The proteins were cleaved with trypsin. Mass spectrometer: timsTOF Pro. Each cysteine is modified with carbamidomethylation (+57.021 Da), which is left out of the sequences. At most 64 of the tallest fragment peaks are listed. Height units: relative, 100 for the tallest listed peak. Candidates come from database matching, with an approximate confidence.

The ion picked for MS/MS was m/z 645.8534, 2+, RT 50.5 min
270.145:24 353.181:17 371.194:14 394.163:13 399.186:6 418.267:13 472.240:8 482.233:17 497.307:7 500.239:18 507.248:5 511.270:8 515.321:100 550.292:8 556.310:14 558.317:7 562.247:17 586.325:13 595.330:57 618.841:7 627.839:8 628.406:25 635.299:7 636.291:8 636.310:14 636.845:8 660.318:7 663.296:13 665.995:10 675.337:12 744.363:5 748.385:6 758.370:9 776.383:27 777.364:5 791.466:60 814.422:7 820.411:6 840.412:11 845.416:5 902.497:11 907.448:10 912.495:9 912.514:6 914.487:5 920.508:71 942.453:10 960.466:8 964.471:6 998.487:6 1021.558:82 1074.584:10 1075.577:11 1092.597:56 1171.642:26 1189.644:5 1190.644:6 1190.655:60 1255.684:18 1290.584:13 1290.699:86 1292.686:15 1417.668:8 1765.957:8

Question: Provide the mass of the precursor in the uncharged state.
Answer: 1289.692 Da, the result of (m/z minus 1.00728) times 2.

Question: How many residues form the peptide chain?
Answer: Residue count: 12.

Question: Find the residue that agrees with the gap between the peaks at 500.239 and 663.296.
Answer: Taking the difference yields 163.057, in agreement with tyrosine (Y), residue mass 163.063.

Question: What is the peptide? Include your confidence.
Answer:
#1 TPATEYLPSLAK | 99%

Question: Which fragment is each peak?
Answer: 515.32 y5, 1290.70 p, 1021.56 y9, 920.51 y8, 791.47 y7, 595.33 y11²⁺, 1092.60 y10, 776.38 b7, 1171.64 y11-H2O, 628.41 y6, 270.15 b3, 500.24 b5, 482.23 b5-H2O, 353.18 b4-H2O, 371.19 b4, 418.27 y4, 586.33 y11-H2O²⁺, 663.30 b6, 394.16 internal TEY, 675.34 internal PATEYL, 1075.58 y10-NH3, 902.50 y8-H2O, 1074.58 y10-H2O, 942.45 b9-H2O, 758.37 b7-H2O, 960.47 b9, 636.85 p-H2O²⁺, 472.24 a5, 497.31 y5-H2O, 748.39 a7, 399.19 internal PATE, 1190.64 y11 isotope, 507.25 internal TEYL, 1189.64 y11